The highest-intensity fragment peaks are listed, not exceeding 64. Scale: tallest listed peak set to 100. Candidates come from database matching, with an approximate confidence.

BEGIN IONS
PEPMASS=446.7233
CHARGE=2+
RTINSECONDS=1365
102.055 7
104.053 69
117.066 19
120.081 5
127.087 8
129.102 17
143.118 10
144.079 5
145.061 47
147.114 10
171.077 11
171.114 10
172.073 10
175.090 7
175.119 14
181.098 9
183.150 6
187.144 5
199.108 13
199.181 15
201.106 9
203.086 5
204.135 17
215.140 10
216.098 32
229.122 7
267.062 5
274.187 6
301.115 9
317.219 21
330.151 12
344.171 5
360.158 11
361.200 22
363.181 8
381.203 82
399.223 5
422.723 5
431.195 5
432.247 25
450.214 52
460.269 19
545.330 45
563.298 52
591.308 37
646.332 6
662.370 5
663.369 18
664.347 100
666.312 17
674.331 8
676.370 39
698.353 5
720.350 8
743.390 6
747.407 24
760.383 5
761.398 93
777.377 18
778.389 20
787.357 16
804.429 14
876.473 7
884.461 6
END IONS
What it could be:
  MPTISGMR	0.99
PTMs: none
Molecular formula: C36H65N11O11S2
Precursor mass error: +1.6 ppm
Cleavages seen: 6 of 7
From protein: Glutamine--tRNA ligase (Celly_1323, F0RHA9)
Position in protein: 292-299
Residues the ladder does not order: G6-M7
Peaks accounted for:
664.347 → y6
761.398 → y7
381.203 → y7^2+
104.053 → imm(M)
563.298 → y5
450.214 → y4
145.061 → internal SG
117.066 → internal SG-CO
175.119 → y1
199.108 → internal PT
330.151 → b3
171.114 → internal PT-CO
215.140 → internal TI
181.098 → internal PT-H2O
201.106 → a2
363.181 → y3
646.332 → y6-H2O
743.390 → y7-H2O
187.144 → internal TI-CO
399.223 → internal PTIS

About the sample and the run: Species in the dataset: Cellulophaga lytica and Pseudosulfitobacter pseudonitzschiae. The sample: material: cells from agar colonies; medium: RMAR agar (1.2% agar). Proteolysis: trypsin. Acquisition details: instrument Orbitrap Exploris 480, fragmentation HCD.